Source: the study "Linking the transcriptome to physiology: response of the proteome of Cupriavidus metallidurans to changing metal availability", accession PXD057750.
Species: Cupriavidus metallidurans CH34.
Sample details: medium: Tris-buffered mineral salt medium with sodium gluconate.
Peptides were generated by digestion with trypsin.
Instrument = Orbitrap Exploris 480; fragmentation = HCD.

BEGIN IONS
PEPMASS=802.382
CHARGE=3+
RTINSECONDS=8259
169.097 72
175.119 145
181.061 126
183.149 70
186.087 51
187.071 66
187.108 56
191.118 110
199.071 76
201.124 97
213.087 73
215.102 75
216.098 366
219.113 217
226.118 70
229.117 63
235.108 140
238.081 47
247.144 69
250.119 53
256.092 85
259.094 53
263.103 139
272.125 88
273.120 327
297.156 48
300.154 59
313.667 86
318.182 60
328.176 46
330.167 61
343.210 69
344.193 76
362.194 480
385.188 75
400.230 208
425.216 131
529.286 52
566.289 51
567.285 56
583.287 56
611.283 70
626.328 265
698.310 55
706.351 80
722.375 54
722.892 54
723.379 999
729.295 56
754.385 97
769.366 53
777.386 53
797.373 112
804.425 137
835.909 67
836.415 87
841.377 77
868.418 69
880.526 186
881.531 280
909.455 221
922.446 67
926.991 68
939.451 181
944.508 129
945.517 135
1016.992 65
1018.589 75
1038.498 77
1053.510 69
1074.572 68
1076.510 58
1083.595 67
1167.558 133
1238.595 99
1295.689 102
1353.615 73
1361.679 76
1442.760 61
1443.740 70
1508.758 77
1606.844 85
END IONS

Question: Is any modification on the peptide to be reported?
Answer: No, none.

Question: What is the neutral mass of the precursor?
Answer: Applying (m/z − 1.00728) × 3 yields 2404.124 Da.

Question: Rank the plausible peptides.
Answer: PGAAGAWWAAIDAEEWPPEGPAR (firm)

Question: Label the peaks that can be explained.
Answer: 175.119: y1 +R, 343.210: y3 +PA, 400.230: y4 +G, 626.328: y6 +PE, 313.667: y6^2, 723.379: y7 +P, 362.194: y7^2, 909.455: y8 +W, 1038.498: y9 +E, 1353.615: y12 +DAE, 769.366: y14^2 +AI, 226.118: b3 +PGA, 297.156: b4 +A, 425.216: b6 +GA, 797.373: b8 +WW, 868.418: b9 +A, 939.451: b10 +A, 1167.558: b12 +ID, 1238.595: b13 +A, 706.351: y7-NH3, 300.154: int AID

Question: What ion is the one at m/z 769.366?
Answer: For m/z 769.366, the assignment is y14^2: the last 14 residues (AIDAEEWPPEGPAR), charge 2+.

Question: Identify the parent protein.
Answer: Cobalamin (Vitamin B12) synthesis (cobW, Q1LS65), residues 274 to 296.